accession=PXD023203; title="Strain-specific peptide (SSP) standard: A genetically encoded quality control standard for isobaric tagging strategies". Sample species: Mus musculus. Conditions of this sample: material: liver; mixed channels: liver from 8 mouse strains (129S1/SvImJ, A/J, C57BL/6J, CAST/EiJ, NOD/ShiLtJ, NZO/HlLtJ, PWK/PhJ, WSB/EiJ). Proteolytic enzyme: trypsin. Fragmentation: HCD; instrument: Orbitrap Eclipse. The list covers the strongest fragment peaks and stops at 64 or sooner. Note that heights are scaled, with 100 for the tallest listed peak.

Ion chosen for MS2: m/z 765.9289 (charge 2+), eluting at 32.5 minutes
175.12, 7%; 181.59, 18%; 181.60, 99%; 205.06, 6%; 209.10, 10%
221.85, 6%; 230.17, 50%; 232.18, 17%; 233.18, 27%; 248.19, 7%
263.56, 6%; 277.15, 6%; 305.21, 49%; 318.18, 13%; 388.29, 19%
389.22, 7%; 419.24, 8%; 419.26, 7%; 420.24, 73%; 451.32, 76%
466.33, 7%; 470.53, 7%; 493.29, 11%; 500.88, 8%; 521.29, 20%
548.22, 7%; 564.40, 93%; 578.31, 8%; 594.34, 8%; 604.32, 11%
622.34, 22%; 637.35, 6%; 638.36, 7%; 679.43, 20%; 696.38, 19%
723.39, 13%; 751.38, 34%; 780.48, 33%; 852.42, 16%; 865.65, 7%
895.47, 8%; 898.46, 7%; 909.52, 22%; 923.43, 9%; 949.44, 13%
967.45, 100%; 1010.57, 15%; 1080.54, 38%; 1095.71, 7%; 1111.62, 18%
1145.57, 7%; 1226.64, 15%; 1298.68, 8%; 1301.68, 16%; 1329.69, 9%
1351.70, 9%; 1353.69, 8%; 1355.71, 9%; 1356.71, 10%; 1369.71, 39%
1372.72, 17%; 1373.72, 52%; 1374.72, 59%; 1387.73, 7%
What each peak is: 967.45 b6, 564.40 y2, 451.32 y1, 420.24 b1, 305.21 tag ion, 1080.54 b7, 751.38 b4, 780.48 y4, 622.34 b3, 909.52 y5, 521.29 b2, 679.43 y3, 1111.62 y7, 852.42 b5, 1010.57 y6, 723.39 a4, 949.44 b6-H2O, 604.32 b3-H2O, 493.29 a2, 594.34 a3
Candidate sequences:
#1 [TMTpro]-DTTETDLK[TMTpro]	secure, 99%
Modifications: a TMTpro tag on the N-terminus and a TMTpro tag on K8 | Molecular formula: C53[13C]14H113N11[15N]4O24 | Explained intensity: 50% | Source protein: von Willebrand factor A domain-containing protein 8 (Vwa8, Q8CC88) | Location: 138-145 | Protein's organism: Mus musculus